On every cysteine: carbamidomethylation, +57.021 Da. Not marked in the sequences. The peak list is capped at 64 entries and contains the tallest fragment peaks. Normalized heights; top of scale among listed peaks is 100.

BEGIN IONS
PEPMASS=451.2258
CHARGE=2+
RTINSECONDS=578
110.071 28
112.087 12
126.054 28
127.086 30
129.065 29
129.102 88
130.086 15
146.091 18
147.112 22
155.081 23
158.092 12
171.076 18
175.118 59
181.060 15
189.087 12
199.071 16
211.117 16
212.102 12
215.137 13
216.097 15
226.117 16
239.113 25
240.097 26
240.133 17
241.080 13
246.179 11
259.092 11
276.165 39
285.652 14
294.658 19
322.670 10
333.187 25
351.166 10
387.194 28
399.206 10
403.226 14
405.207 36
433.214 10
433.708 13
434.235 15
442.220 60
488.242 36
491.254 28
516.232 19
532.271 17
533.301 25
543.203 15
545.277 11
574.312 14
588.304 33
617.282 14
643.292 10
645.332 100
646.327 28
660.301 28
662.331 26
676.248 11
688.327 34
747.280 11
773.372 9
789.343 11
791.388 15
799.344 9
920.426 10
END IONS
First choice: QQGPGTGTR
Assignment confidence: 0.99
Other candidates: none
PTMs: none
Theoretical neutral mass: 900.4413 Da
Protein's organism: Homo sapiens
Observed mass: 900.437 Da
Assigned peaks: 645.33 = y7, 442.22 = parent-H2O^2, 175.12 = y1, 276.17 = y2, 588.30 = y6, 387.19 = y8^2, 491.25 = y5, 240.10 = b2-NH3, 239.11 = b2-H2O, 333.19 = y3, 294.66 = y6^2, 434.24 = y4, 285.65 = y6-H2O^2, 212.10 = int GPG, 158.09 = y1-NH3, 112.09 = imm(R-NH3)
Probable second peptide in the scan: QSSEEEEKETR/3 at m/z 451.20, with 216.10 = b2, 405.21 = y3, 533.30 = y4, 791.39 = y6, 920.43 = y7

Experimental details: The sample was taken from Homo sapiens. RIPA lysis, anti-FLAG M2 bead immunoprecipitation, FASP trypsin digestion; nanoLC (C18, 60 min gradient) on Orbitrap Exploris 480 with FAIMS (-40/-60 V), DDA HCD, label-free. Proteins were proteolysed with trypsin. MS instrument: Orbitrap Exploris 480 | fragmentation: HCD.